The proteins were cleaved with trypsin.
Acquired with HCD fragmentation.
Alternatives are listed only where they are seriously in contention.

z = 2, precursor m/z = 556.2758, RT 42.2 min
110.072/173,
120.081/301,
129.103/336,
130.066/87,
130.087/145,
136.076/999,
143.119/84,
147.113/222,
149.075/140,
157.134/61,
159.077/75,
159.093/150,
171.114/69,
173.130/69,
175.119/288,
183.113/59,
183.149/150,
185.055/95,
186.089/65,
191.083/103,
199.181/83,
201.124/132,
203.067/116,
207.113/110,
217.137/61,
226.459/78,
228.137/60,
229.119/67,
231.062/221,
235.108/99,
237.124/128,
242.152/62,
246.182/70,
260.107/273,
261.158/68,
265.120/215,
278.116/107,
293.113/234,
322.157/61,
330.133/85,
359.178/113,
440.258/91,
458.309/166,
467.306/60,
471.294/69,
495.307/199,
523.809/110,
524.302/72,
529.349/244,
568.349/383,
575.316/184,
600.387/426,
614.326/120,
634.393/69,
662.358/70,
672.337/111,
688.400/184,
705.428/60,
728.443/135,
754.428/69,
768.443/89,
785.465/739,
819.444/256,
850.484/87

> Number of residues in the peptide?
A total of 9 residues.

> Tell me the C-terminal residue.
Arginine (R).

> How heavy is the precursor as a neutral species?
1110.537 Da; that is (m/z − 1.00728) times 2.

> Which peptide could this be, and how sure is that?
YEMLAELSR - 95%

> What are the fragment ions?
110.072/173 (n/a),
120.081/301 (n/a),
129.103/336 (n/a),
130.066/87 (n/a),
130.087/145 (n/a),
136.076/999 (immonium Y),
143.119/84 (n/a),
147.113/222 (n/a),
149.075/140 (n/a),
157.134/61 (n/a),
159.077/75 (n/a),
159.093/150 (n/a),
171.114/69 (n/a),
173.130/69 (n/a),
175.119/288 (y1),
183.113/59 (n/a),
183.149/150 (n/a),
185.055/95 (n/a),
186.089/65 (n/a),
191.083/103 (n/a),
199.181/83 (n/a),
201.124/132 (n/a),
203.067/116 (n/a),
207.113/110 (n/a),
217.137/61 (n/a),
226.459/78 (n/a),
228.137/60 (n/a),
229.119/67 (n/a),
231.062/221 (n/a),
235.108/99 (n/a),
237.124/128 (n/a),
242.152/62 (n/a),
246.182/70 (n/a),
260.107/273 (n/a),
261.158/68 (n/a),
265.120/215 (a2),
278.116/107 (n/a),
293.113/234 (b2),
322.157/61 (n/a),
330.133/85 (n/a),
359.178/113 (n/a),
440.258/91 (n/a),
458.309/166 (n/a),
467.306/60 (n/a),
471.294/69 (n/a),
495.307/199 (n/a),
523.809/110 (n/a),
524.302/72 (n/a),
529.349/244 (n/a),
568.349/383 (n/a),
575.316/184 (y5),
600.387/426 (n/a),
614.326/120 (n/a),
634.393/69 (n/a),
662.358/70 (n/a),
672.337/111 (n/a),
688.400/184 (y6),
705.428/60 (n/a),
728.443/135 (n/a),
754.428/69 (n/a),
768.443/89 (n/a),
785.465/739 (n/a),
819.444/256 (y7),
850.484/87 (n/a)

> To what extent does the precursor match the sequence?
Calculated m/z 556.2762 implies an error of -0.8 ppm.